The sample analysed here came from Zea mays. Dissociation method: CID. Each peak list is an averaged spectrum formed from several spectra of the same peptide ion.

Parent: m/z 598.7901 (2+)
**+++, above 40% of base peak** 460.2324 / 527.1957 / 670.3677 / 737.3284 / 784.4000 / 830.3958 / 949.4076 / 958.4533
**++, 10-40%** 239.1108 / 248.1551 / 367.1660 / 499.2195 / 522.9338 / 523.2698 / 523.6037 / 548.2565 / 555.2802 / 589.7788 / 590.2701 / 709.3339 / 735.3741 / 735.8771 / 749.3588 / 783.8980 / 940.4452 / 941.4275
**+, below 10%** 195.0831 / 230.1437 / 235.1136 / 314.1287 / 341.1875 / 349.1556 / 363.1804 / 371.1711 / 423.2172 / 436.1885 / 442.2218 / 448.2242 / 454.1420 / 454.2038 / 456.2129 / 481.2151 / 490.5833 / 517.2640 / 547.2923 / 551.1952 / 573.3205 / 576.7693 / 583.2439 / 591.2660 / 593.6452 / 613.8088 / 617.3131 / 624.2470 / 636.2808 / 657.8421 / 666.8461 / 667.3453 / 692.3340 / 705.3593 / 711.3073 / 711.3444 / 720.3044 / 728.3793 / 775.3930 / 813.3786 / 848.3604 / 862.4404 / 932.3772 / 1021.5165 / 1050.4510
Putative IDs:
1. THQC[+57.0215]PIPDTK 99%
PTMs: carbamidomethylation on C4
Formula: C50H81N15O17S
Calculated mass: 1195.5656 Da
Share of listed intensity explained: 62%
Backbone bonds with an ion: 9 of 9
Order taken from the database: none
Identified fragments:
230.1437 → y2-H2O
239.1108 → b2
248.1551 → y2
314.1287 → int. PDT
349.1556 → b3-H2O
363.1804 → y3
367.1660 → b3
371.1711 → int. C[+57.0215]PI
423.2172 → int. PIPD
442.2218 → y4-H2O
460.2324 → y4
499.2195 → int. QC[+57.0215]PI
527.1957 → b4
548.2565 → y9^2
573.3205 → y5
589.7788 → parent-H2O^2
590.2701 → parent-NH3^2
624.2470 → b5
670.3677 → y6
709.3339 → a6
720.3044 → b6-NH3
737.3284 → b6
830.3958 → y7
932.3772 → b8-NH3
940.4452 → y8-H2O
941.4275 → y8-NH3
949.4076 → b8
958.4533 → y8
1050.4510 → b9